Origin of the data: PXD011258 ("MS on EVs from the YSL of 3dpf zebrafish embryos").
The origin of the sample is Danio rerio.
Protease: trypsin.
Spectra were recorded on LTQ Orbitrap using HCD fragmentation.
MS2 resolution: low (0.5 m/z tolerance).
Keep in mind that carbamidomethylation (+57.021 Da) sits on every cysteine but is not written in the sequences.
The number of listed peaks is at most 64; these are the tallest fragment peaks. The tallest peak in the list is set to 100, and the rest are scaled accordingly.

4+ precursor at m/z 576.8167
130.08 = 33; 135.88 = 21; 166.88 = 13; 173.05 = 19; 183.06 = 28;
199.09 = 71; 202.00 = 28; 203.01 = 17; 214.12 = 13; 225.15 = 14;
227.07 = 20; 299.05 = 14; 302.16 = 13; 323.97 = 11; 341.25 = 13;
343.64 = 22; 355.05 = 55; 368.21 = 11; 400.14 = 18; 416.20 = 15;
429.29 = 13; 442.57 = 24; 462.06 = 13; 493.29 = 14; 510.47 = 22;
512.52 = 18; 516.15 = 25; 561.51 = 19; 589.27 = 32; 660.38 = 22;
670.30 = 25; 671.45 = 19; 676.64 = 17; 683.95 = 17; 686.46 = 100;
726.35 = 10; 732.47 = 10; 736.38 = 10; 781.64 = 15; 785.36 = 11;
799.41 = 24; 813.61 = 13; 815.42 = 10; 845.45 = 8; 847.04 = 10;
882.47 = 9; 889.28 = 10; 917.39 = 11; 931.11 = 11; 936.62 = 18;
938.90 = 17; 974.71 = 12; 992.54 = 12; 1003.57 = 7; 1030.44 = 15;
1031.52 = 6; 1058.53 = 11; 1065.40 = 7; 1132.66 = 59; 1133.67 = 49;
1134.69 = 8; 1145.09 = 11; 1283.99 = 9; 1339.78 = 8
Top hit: LINSNSDSNVKPVHLPFGIPR (almost certain)
Theoretical neutral mass: 2303.2386 Da
Bonds covered: 10 of 20
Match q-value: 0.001
Observed mass: 2303.238 Da
Ion assignments: y5 at 589.27, y6 at 686.46, y7 at 799.41, y8 at 936.62, y10 at 1132.66, y16²⁺ at 882.47, y17²⁺ at 938.90, b2 at 227.07, b3 at 341.25, b20²⁺ at 1065.40, y3-NH3 at 368.21, b7-H2O at 726.35, a2 at 199.09, a9 at 917.39, y10 isotope at 1133.67